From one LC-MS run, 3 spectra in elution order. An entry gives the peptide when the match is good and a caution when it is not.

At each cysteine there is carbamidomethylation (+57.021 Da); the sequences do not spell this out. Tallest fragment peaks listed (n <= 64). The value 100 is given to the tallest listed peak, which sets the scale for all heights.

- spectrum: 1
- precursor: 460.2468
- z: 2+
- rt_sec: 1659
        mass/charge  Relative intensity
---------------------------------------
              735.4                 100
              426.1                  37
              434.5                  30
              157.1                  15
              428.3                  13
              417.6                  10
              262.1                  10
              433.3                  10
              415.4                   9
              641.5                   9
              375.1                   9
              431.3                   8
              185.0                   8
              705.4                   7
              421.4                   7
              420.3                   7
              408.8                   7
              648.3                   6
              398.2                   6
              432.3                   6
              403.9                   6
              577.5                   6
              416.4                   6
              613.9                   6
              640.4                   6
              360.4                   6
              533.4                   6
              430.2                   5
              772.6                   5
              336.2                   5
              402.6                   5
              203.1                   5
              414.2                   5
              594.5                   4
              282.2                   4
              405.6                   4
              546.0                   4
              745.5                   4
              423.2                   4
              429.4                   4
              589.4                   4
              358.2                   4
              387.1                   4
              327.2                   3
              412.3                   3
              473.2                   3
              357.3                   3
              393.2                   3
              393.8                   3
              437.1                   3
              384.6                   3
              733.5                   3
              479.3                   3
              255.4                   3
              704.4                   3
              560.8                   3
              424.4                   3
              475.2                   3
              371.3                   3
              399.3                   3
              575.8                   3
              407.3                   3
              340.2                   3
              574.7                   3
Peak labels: 262.1 is y_2, 375.1 is y_3, 533.4 is y_5, 648.3 is y_6, 735.4 is y_7, 185.0 is b_2, 387.1 is b_4, 428.3 is y_4-H2O, 157.1 is a_2 or y_1-H2O, 429.4 is y_4-H2O iso1
Interpretation: AISS[Formyl]SAISR
Chance of being right: 65%
Next best: AIS[Formyl]SSAISR - 20%
Localization is not certain.

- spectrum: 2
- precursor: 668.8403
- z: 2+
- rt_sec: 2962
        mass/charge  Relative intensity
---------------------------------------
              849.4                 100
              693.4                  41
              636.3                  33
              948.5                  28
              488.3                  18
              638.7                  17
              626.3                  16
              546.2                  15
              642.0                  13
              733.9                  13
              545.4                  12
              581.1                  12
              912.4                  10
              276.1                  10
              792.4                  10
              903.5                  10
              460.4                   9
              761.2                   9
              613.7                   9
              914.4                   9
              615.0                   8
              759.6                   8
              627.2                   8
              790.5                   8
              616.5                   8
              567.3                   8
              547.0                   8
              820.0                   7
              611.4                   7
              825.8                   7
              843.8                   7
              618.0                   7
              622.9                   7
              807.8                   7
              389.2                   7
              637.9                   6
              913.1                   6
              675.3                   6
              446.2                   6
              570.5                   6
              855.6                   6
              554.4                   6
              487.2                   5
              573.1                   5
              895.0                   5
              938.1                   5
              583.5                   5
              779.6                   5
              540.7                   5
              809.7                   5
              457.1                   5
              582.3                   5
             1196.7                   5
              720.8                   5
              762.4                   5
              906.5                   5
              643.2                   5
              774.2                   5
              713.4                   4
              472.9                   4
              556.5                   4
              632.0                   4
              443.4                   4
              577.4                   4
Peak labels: 636.3 is y_6, 693.4 is y_7, 792.4 is y_8, 849.4 is y_9, 948.5 is y_10, 276.1 is b_3, 389.2 is b_4, 488.3 is b_5, 545.4 is b_6, 675.3 is y_7-H2O, 460.4 is a_5
Interpretation: GFALVGVGS[Formyl]EASSK
Chance of being right: 15%
Next best: GFALVGVGSEAS[Formyl]SK - 10%; GFALVGVGSEASS[Formyl]K - 10%
Localization is not certain.

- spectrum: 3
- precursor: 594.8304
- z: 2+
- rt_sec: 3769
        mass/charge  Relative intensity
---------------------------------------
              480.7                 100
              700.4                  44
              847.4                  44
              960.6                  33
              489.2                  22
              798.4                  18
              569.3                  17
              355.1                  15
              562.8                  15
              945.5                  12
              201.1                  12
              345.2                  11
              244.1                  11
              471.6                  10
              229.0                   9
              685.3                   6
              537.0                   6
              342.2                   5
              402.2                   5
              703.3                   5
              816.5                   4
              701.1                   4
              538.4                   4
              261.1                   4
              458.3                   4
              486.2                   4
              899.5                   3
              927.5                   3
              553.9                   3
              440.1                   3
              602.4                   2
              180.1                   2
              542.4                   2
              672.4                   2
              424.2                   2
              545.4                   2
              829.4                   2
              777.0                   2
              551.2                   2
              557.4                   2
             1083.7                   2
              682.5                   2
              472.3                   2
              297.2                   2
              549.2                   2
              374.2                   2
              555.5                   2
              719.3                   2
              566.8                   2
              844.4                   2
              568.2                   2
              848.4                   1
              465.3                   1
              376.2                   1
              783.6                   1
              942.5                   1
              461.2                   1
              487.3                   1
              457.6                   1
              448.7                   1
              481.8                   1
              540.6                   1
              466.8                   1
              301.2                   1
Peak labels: 244.1 is y_2, 486.2 is y_4, 700.4 is y_6, 847.4 is y_7, 424.2 is y_7 2+, 960.6 is y_8, 480.7 is y_8 2+, 229.0 is b_2, 342.2 is b_3, 489.2 is b_4, 602.4 is b_5, 703.3 is b_6, 816.5 is b_7, 945.5 is b_8, 355.1 is y_3-H2O, 569.3 is y_5-H2O, 685.3 is b_6-H2O, 798.4 is b_7-H2O, 927.5 is b_8-H2O, 201.1 is a_2, 487.3 is y_4 iso1, 848.4 is y_7 iso1
Interpretation: DILM[Oxidation]ITLT[Formyl]PK
Chance of being right: 85%
Explained intensity: 75% | Bonds covered: 7 of 9 | Species: Rattus norvegicus

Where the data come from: Affinity purification with several anti-TRPM7 antibodies and label-free quantitative MS identified proteins that co-purify with native TRPM7 channels from rodent brain and HEK293 cells. Target-unrelated control antibodies and TRPM7 knockout cells served as negative controls. Proteolysis: trypsin. These spectra were measured on LTQ Orbitrap Elite. Expect fragment mass errors of up to 0.5 m/z.